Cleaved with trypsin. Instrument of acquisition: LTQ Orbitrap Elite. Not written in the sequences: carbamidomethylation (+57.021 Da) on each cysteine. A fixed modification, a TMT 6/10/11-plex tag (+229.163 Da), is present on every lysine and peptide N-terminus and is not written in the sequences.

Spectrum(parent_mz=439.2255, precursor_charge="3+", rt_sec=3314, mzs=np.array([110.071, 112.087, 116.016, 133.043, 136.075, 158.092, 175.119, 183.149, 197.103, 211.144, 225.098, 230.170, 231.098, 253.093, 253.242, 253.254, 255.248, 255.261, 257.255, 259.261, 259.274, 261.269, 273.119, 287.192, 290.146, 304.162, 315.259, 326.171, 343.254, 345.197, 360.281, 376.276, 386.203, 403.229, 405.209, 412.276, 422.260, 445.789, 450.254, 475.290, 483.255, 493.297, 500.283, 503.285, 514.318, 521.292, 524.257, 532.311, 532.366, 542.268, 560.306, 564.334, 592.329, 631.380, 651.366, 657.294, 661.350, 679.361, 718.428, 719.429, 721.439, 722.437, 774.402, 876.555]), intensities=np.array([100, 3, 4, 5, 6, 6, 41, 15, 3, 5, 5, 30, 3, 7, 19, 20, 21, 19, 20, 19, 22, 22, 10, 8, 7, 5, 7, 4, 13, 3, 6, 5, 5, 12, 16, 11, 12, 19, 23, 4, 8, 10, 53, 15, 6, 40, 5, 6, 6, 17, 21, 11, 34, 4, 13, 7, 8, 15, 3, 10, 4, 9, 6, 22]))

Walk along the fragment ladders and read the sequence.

The precursor has m/z 439.2255 and charge 3+, which gives a neutral mass of 1314.655 Da.

y series read C-terminus first; origin at water plus a proton (19.018):
y1 175.119: +156.101 = R
y2 304.162: +129.043 = E
y3 405.209: +101.047 = T
y4 542.268: +137.059 = H
y5 657.294: +115.026 = D
Whole peptide (MH+) minus the last y ion: 658.37 = an unresolved gap

b series, reading in from the N-terminus, initial value a proton (1.007):
b1 343.254: +342.247 = L/I with the terminal +229.16
b2 503.285: +160.031 = C(+57.02)
b3 560.306: +57.021 = G
b5 774.402: +214.096 = a gap, perhaps D + V

Given the precursor mass, the b ion at 560.306 and the y ion at 657.294 break bonds that are 99.07 apart: V

The matching peptide is LCGVDHTER; 1314.655 Da is its calculated mass. The mass differences alone cannot distinguish L from I.

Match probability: 99%
Peak labels: 175.119: y1, 304.162: y2, 405.209: y3, 542.268: y4, 657.294: y5, 343.254: b1, 503.285: b2, 560.306: b3, 774.402: b5, 158.092: y1-NH3, 524.257: y4-H2O, 315.259: a1, 475.290: a2, 532.311: a3, 110.071: Imm-H, 112.087: Imm-R-NH3, 133.043: Imm-C(cam), 230.170: intact tag